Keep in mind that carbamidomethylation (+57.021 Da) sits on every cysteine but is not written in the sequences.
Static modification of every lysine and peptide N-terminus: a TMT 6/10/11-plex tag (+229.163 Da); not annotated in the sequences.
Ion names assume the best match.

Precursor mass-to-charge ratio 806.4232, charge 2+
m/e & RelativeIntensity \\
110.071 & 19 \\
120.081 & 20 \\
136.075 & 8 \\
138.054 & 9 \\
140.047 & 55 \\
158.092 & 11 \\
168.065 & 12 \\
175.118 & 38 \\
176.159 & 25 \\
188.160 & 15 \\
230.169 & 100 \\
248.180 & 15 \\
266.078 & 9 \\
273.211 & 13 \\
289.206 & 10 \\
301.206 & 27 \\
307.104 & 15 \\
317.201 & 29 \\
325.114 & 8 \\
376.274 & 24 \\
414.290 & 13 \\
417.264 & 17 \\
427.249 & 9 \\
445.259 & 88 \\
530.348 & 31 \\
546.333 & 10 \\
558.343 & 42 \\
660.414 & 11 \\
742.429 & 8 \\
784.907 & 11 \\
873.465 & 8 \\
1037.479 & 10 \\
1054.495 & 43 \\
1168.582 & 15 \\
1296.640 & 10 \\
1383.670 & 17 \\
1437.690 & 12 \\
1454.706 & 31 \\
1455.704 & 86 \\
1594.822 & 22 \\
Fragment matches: imm. F = 120.08, y1-NH3 = 158.09, y1 = 175.12, tag ion = 230.17, a1 = 289.21, b1 = 317.20, a2 = 417.26, b2-H2O = 427.25, b2 = 445.26, a3 = 530.35, b3 = 558.34, b5 = 742.43, b6 = 873.47, y9 = 1054.50
Top hit: SQIPSMFTQSTR
Assignment confidence: high
Modifications: only the fixed ones | Monoisotopic mass: 1610.8289 Da | Mass error: +1.8 ppm | Intensity explained: 48% | Cleavages seen: 6 of 11 | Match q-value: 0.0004 | Protein's organism: Nematostella vectensis | Residues the ladder does not order: P4-S5, F7-T11

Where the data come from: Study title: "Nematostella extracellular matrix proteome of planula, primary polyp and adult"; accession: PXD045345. The biological material was derived from Nematostella vectensis. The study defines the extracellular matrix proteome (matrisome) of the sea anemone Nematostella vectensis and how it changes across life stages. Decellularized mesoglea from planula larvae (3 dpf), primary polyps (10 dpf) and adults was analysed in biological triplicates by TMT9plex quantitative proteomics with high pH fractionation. Experimental condition: material: decellularized mesoglea (extracellular matrix). Protease: trypsin. Data acquired on Q Exactive.